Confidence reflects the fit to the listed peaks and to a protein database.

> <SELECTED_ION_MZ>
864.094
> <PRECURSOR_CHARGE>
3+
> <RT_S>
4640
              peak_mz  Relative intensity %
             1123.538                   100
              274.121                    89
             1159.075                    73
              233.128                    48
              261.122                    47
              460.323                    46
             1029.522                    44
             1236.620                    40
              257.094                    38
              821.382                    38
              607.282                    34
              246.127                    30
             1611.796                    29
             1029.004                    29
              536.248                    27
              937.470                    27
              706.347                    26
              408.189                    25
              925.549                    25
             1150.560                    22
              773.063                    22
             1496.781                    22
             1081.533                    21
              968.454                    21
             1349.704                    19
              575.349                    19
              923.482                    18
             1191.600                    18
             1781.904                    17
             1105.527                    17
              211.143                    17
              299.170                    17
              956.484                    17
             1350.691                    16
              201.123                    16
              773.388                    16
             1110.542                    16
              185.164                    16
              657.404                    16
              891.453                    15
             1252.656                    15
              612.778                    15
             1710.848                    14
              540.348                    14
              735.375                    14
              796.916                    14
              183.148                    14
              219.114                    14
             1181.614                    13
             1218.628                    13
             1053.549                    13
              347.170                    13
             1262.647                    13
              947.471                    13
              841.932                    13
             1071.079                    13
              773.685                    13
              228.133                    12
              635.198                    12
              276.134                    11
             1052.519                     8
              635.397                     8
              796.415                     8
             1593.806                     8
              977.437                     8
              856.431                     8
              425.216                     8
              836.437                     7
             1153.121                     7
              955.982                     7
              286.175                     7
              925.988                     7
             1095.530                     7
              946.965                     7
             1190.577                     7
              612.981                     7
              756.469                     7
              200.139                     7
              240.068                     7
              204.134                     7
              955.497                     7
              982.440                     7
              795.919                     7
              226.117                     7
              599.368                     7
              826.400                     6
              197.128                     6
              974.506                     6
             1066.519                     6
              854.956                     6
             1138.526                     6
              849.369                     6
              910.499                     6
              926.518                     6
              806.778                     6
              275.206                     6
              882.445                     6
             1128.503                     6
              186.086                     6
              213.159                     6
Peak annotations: 233.13: int PY-CO; 246.13: a2+; 261.12: int PY; 274.12: b2+; 275.21: y2+; 276.13: int FQ; 299.17: int QAV; 347.17: int FQA; 408.19: int PYF; 460.32: y4+; 536.25: int PYFQ; 575.35: y5+; 607.28: int PYFQA; 706.35: int PYFQAV; 735.38: y6+; 826.40: y21+++; 882.45: y16-H2O++; 891.45: y16++; 937.47: y8+; 946.97: y17-NH3++; 947.47: y17-NH3++ 13C; 1066.52: y9+; 1105.53: y10-H2O+; 1110.54: y19++; 1123.54: y10+; 1150.56: y20-NH3++; 1159.08: y20++; 1236.62: y11+; 1349.70: y12+; 1496.78: y13+; 1611.80: y14+; 1710.85: y15+; 1781.90: y16+
What it could be:
  IC[Carbamidomethyl]PYFQAVDFLIGETTC[Carbamidomethyl]DGKKK [99%]
PTMs: carbamidomethylation on C2 and carbamidomethylation on C17; Molecular formula: C116H180N28O35S2; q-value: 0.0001; Measured neutral mass: 2589.260 Da

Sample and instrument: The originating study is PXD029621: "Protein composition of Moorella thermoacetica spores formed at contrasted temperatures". The origin of the sample is Moorella thermoacetica ATCC 39073. The sample: strain: ATCC 39073; material: spores; treatment: sporulation at 55 °C; medium: meat liver agar; extract: total spore protein extract. Proteolytic enzyme: trypsin. Mass spectrometer Exactive Plus, fragmentation HCD.